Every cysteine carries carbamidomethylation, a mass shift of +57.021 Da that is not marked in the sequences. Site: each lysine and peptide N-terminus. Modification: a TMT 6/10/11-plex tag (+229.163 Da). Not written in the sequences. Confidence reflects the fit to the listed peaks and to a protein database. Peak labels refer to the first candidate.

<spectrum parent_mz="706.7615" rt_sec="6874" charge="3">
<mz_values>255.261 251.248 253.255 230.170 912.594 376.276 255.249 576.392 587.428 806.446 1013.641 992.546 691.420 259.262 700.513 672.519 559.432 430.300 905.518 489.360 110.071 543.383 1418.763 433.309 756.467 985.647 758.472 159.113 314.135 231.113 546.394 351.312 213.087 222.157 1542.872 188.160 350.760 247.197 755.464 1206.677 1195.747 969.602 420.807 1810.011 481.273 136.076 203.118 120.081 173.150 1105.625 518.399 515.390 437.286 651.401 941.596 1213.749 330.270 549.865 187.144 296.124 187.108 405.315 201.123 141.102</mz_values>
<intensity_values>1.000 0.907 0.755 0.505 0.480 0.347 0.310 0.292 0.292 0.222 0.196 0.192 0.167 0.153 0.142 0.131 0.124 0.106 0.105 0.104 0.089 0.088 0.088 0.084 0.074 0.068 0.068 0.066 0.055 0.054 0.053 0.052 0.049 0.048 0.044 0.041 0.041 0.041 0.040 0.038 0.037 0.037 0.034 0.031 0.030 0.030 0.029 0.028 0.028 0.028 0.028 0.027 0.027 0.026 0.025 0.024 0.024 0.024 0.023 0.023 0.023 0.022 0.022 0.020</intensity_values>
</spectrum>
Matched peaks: {"y1": 376.276, "y2": 489.360, "y3": 576.392, "y4": 691.420, "y5": 806.446, "y6": 905.518, "y7": 992.546, "y8": 1105.625, "y9": 1206.677, "y11": 1418.763, "b1": 587.428, "b2": 700.513, "b2²⁺": 350.760, "b4": 912.594, "b5": 1013.641, "b7": 1213.749, "b10": 1542.872, "b7-H2O": 1195.747, "a1": 559.432, "a2": 672.519, "a5": 985.647, "internal PDT-H2O": 296.124, "internal PDT": 314.135, "whole tag": 230.170}
Best candidate: KIPDTISVDDSIK
Chance of being right: 0.99
Theoretical neutral mass: 2117.2552 Da | Error: +3.5 ppm | Explained intensity: 45% | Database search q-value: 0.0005 | Source protein: Cytochrome c oxidase subunit 5b (MGAL_10B081062, A0A8B6G2D2) | Residues: 81-93 | Residues whose order the peaks leave open: P3-D4

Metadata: The sample comes from Mytilus galloprovincialis. Recorded for this sample: run type: fraction series; material: hemocytes; tmt mix: 5 control and 5 Vibrio splendidus infected pools; fraction: high pH fraction 6. For digestion, trypsin was used. Acquisition was done on LTQ Orbitrap Elite.